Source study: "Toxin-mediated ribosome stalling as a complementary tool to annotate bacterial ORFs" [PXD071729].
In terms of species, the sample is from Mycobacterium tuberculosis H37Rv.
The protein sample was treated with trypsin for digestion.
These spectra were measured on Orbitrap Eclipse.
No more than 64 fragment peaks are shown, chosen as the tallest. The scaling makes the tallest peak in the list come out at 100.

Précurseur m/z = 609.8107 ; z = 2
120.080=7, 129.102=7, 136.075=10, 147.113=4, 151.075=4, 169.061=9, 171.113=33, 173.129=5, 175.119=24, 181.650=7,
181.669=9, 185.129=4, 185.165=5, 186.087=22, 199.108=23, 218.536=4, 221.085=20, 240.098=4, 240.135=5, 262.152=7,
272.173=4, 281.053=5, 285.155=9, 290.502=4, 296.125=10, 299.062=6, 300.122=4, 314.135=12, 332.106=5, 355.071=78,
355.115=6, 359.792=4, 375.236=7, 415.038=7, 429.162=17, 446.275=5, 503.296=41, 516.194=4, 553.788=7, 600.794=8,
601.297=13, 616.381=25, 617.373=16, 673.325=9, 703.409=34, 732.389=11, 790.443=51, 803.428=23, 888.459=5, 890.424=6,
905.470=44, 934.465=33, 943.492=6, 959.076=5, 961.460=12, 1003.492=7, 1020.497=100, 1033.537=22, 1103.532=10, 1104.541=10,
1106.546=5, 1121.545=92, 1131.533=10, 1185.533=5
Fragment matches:
* 175.119 = y(1) +R
* 732.389 = y(6)
* 803.428 = y(7) +A
* 934.465 = y(8) +M
* 1033.537 = y(9) +V
* 186.087 = b(2) +GQ
* 285.155 = b(3) +V
* 169.061 = b(2)-17
* 601.297 = p-17(2+)
Candidate sequences:
1. GQVMADTLVER - confident
Chemical formula: C50H87N15O18S
Theoretical neutral mass: 1217.6074 Da
Precursor mass error: -0.5 ppm
Explained intensity: 17%
Stretches of unproven order: G1-Q2, D6-E10